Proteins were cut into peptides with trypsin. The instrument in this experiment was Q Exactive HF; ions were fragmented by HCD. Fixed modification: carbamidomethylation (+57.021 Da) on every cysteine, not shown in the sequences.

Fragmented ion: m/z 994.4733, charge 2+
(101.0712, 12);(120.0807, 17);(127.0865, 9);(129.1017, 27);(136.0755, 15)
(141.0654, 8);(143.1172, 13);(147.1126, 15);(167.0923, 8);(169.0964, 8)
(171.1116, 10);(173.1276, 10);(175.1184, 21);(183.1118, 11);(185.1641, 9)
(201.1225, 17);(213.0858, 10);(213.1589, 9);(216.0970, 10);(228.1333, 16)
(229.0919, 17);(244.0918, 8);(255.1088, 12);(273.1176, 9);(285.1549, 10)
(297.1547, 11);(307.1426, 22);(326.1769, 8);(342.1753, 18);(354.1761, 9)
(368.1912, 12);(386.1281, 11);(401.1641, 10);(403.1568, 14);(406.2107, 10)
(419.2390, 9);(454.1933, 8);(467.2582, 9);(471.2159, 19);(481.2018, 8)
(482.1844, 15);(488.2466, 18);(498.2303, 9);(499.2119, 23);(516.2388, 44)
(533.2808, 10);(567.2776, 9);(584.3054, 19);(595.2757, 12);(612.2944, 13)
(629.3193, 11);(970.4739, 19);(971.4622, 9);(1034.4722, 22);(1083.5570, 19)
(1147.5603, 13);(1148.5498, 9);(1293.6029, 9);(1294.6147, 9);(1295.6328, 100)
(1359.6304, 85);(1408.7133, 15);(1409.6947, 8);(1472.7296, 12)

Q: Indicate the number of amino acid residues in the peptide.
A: A total of 17 residues.

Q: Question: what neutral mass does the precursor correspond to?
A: Mass (neutral) 1986.932 Da, computed as (m/z − 1.00728) × 2.

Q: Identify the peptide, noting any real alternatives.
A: SSNNLLPDLPM[Oxidation]QENPFR [fairly confident]

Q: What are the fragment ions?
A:
  101.0712 imm(Q)
  120.0807 imm(F)
  175.1184 y1
  342.1753 int NNL
  386.1281 b4-NH3
  403.1568 b4
  419.2390 y3
  488.2466 a5
  498.2303 b5-H2O
  499.2119 b5-NH3
  516.2388 b5
  533.2808 y4
  612.2944 b6-NH3
  629.3193 b6
  970.4739 y8-CH4SO
  1034.4722 y8
  1083.5570 y9-CH4SO
  1147.5603 y9
  1295.6328 y11-CH4SO
  1359.6304 y11
  1408.7133 y12-CH4SO
  1472.7296 y12

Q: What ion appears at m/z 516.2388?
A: mz=516.2388; ion=b5; description=the first 5 residues (SSNNL), charge 1+

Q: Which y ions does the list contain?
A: y1, y3, y4, y8, y9, y11 and y12.

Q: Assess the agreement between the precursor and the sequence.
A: The computed m/z is 994.4807; the error is therefore -7.5 ppm.

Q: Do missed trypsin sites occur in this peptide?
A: No missed cleavages.